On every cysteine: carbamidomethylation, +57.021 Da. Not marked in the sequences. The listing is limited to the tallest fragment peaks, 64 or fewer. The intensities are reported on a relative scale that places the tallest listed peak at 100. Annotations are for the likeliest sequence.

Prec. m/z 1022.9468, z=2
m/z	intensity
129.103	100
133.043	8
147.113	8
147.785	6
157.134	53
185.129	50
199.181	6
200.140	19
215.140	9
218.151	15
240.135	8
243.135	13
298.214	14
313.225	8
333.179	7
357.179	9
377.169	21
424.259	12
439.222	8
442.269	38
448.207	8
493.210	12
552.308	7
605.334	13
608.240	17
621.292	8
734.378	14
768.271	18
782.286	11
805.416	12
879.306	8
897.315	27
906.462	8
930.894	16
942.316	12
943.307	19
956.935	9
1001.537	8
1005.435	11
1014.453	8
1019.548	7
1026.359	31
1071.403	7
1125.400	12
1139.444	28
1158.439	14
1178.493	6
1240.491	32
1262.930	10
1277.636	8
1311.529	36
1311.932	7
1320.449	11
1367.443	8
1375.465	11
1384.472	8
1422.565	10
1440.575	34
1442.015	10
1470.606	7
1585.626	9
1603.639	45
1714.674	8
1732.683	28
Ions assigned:
m/z 377.169: y3+
m/z 448.207: y4+
m/z 608.240: y5+
m/z 768.271: y6+
m/z 897.315: y7+
m/z 1026.359: y8+
m/z 1139.444: y9+
m/z 1240.491: y10+
m/z 1311.529: y11+
m/z 1440.575: y12+
m/z 1603.639: y13+
m/z 1732.683: y14+
m/z 930.894: y15++
m/z 185.129: b2+
m/z 313.225: b3+
m/z 442.269: b4+
m/z 605.334: b5+
m/z 734.378: b6+
m/z 805.416: b7+
m/z 906.462: b8+
m/z 1019.548: b9+
m/z 1277.636: b11+
m/z 879.306: y7-H2O+
m/z 1422.565: y12-H2O+
m/z 1585.626: y13-H2O+
m/z 1714.674: y14-H2O+
m/z 424.259: b4-H2O+
m/z 1001.537: b9-H2O+
m/z 157.134: a2+
m/z 200.140: internal-AK
m/z 215.140: internal-TL
m/z 243.135: internal-LE
m/z 133.043: imm C(cam)
Ranking:
1. LAKEYEATLEECCAKDD | 99%
Matched intensity: 63%
Precursor neutral mass: 2043.879 Da
Residues whose order the peaks leave open: L1-A2, K15-D17

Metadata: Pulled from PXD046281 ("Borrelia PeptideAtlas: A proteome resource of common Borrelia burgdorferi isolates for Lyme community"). Biological source: Borreliella burgdorferi.